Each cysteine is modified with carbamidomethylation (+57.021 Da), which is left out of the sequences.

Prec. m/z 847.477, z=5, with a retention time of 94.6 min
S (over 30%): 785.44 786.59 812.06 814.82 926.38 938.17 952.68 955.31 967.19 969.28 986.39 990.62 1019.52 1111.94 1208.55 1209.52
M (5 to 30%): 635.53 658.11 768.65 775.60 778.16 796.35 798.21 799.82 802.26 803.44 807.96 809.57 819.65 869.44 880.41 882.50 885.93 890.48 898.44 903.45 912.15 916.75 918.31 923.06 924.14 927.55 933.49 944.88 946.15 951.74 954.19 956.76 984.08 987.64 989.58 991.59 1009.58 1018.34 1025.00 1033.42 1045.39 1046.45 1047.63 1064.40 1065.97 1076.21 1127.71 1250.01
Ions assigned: y8 (933.49) | y9 (990.62) | y10 (1127.71) | y18^2 (955.31) | y19^2 (1019.52) | b7 (785.44) | b8 (882.50) | b9 (1045.39) | b10 (1208.55) | b17^2 (986.39) | y7 or b14^2 (819.65) | b7+i (786.59) | y9+i (991.59) | b10+i (1209.52)
ID: DTAERVLPYYKSTIVPHILKGEKVLIAAHGNSLRALIM(ox), 0.90
Monoisotopic mass: 4232.3508 Da | Measured neutral mass: 4232.349 Da | Order taken from the database: D1-L7, K11-H17, G21-A28, N31-M38

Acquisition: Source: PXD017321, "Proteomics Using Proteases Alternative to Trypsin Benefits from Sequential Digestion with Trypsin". The sample originates from Schizosaccharomyces pombe OY26. MS/MS on LTQ Orbitrap Elite, fragmentation by CID. Fragments were measured at unit resolution, so match them within 0.5 m/z.